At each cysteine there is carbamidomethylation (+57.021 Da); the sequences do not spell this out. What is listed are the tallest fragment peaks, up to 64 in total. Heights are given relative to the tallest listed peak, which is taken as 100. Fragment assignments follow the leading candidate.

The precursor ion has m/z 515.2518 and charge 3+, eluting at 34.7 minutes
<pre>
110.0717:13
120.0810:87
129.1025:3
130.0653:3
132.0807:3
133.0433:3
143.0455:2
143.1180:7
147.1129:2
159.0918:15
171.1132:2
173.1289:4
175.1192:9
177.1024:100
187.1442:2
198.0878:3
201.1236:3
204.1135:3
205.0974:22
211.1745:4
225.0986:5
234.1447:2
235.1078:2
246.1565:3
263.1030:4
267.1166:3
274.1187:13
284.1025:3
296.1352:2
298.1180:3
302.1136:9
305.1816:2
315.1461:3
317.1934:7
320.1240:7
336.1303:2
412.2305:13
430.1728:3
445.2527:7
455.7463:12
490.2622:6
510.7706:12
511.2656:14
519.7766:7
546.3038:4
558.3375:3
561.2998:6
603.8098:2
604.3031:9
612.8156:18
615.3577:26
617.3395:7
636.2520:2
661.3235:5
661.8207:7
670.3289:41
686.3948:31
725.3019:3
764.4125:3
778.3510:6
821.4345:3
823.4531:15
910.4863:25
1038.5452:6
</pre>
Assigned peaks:
y1: 175.1192
y2: 246.1565
y3: 317.1934
y4: 445.2527
y5: 558.3375
y6: 615.3577
y7: 686.3948
y8: 823.4531
y8++: 412.2305
y9: 910.4863
y9++: 455.7463
y10: 1038.5452
y10++: 519.7766
y11++: 612.8156
y12++: 670.3289
b2: 205.0974
b3: 320.1240
y10-H2O++: 510.7706
y10-NH3++: 511.2656
y11-H2O++: 603.8098
y11-NH3++: 604.3031
y12-H2O++: 661.3235
y12-NH3++: 661.8207
b3-H2O: 302.1136
a2: 177.1024
internal GL-CO: 143.1180
internal GL: 171.1132
internal SH: 225.0986
internal FD-CO: 235.1078
internal FD: 263.1030
internal SHA: 296.1352
internal WQ: 315.1461
internal DWQ: 430.1728
H immonium: 110.0717
F immonium: 120.0810
W immonium: 159.0918
Ranked matches:
  GFDWQSHAGLQAAR [99%]
Molecular formula: C68H98N22O20
Precursor error: +0.5 ppm
Bonds covered: 12 of 13
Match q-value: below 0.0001
Species: Cupriavidus necator
Neutral mass: 1542.734 Da

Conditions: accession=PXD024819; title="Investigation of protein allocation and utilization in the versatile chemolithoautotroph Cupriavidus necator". Sample origin: Cupriavidus necator H16. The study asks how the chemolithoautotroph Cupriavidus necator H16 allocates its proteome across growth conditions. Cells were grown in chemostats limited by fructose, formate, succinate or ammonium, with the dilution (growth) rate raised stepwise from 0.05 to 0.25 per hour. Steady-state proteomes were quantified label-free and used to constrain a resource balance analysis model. Digest: trypsin. MS instrument: Q Exactive HF | fragmentation: HCD.